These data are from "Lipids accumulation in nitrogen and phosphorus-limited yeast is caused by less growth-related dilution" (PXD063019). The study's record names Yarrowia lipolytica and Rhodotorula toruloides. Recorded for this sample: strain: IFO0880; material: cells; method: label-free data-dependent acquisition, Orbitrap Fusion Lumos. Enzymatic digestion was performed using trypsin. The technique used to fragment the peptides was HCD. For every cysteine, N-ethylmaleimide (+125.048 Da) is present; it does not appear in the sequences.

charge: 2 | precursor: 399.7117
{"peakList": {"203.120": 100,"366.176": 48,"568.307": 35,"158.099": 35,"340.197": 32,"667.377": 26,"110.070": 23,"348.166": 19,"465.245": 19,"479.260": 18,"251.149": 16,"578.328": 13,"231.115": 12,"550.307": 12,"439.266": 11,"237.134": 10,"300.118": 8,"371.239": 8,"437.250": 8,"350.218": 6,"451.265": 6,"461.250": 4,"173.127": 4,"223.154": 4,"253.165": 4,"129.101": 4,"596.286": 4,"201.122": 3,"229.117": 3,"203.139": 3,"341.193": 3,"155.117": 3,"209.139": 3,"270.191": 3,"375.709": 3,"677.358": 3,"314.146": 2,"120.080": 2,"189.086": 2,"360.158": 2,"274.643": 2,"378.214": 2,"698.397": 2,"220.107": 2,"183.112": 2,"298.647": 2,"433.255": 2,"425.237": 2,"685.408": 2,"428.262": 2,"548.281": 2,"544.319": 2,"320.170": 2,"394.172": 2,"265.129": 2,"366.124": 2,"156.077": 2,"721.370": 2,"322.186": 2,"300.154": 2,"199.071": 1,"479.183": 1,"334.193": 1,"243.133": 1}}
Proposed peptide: MVEVHLA (0.95)
Formula: C35H59N9O10S
Monoisotopic mass: 797.4106 Da
Mass error: -2.1 ppm
Share of listed intensity explained: 71%
Observed mass: 797.409 Da
Residues the ladder does not order: L6-A7
Peak assignments:
  110.070 imm(H)
  201.122 VE-CO internal
  203.120 a2
  203.139 y2
  209.139 VH-CO internal
  223.154 HL-CO internal
  229.117 VE internal
  231.115 b2
  237.134 VH internal
  251.149 HL internal
  298.647 b5++
  322.186 y3-H2O
  334.193 y6++
  340.197 y3
  348.166 EVH-H2O internal
  350.218 VHL internal
  360.158 b3
  366.176 EVH internal
  439.266 y4
  465.245 VEVH internal
  479.260 EVHL internal
  568.307 y5
  596.286 b5
  667.377 y6